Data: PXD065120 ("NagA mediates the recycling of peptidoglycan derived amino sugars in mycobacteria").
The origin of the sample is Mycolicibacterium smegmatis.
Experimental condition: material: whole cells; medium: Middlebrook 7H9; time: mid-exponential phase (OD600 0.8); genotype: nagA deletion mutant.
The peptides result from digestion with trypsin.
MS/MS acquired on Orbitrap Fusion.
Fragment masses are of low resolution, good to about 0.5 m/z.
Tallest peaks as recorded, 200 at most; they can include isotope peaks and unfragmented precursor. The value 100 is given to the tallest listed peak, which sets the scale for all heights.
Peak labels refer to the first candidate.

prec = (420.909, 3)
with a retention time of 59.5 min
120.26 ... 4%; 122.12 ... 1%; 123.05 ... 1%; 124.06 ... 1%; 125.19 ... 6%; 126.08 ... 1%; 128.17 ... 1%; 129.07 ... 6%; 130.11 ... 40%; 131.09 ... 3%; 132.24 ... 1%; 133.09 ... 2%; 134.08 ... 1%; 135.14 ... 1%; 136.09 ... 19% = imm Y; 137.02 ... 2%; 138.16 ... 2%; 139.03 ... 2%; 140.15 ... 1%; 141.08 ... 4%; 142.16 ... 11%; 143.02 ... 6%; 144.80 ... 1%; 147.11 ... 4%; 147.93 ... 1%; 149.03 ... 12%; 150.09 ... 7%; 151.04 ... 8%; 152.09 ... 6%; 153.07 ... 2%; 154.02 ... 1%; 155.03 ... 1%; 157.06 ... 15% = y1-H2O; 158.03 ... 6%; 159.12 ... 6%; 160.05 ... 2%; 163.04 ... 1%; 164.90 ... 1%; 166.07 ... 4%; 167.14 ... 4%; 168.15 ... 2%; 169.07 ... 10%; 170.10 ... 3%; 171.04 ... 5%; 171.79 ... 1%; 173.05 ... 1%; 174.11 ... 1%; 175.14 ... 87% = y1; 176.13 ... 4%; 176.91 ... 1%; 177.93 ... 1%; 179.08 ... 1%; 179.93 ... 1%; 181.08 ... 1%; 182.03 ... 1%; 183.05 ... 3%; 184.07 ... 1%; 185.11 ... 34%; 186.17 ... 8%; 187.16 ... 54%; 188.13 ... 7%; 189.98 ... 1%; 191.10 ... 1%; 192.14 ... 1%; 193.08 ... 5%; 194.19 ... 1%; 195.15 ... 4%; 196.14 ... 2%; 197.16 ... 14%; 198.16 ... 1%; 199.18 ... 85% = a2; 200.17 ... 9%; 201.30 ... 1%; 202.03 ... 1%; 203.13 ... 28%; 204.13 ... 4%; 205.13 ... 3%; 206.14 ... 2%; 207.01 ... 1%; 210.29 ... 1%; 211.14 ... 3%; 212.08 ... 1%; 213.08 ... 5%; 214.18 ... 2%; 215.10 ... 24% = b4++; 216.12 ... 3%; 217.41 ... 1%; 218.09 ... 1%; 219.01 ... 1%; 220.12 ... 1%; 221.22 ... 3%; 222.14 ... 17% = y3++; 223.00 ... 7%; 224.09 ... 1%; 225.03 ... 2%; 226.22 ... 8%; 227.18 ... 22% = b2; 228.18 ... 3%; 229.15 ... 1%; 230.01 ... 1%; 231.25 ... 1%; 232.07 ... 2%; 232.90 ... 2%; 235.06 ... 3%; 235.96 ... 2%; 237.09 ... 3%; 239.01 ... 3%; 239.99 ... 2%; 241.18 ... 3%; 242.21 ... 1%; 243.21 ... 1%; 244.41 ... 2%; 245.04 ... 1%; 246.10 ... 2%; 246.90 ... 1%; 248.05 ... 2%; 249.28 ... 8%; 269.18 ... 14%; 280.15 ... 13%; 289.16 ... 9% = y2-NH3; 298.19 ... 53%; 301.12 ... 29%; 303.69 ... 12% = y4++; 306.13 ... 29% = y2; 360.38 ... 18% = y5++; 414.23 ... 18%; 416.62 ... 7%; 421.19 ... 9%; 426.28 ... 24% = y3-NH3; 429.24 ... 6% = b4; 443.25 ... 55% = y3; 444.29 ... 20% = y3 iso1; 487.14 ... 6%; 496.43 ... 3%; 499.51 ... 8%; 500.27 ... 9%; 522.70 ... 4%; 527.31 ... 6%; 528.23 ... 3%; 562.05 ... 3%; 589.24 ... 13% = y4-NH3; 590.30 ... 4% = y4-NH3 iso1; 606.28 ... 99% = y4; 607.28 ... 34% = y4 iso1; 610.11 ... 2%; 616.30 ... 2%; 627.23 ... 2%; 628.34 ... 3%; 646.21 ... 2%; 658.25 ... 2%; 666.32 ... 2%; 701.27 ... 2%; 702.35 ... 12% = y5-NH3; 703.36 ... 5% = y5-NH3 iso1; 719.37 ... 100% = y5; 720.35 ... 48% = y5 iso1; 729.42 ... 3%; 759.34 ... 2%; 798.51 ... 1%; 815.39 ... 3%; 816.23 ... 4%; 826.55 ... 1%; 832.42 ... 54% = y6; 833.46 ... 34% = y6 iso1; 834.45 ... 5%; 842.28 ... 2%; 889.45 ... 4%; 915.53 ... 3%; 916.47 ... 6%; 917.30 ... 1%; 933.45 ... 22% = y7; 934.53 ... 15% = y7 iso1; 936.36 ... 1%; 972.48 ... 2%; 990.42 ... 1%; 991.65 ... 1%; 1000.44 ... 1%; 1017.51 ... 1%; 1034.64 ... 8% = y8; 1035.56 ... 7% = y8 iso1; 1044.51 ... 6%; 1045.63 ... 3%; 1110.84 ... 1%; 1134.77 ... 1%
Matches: {"ILTTLLYHMR": "confident"}
Modifications: none
Chemical formula: C58H97N15O14S
Explained intensity: 56%
Cleavages seen: 8 of 9
Protein match: Acyl-CoA dehydrogenase (MSMEG_5199, A0R2Q7)
Protein's organism: Mycolicibacterium smegmatis
Measured neutral mass: 1259.705 Da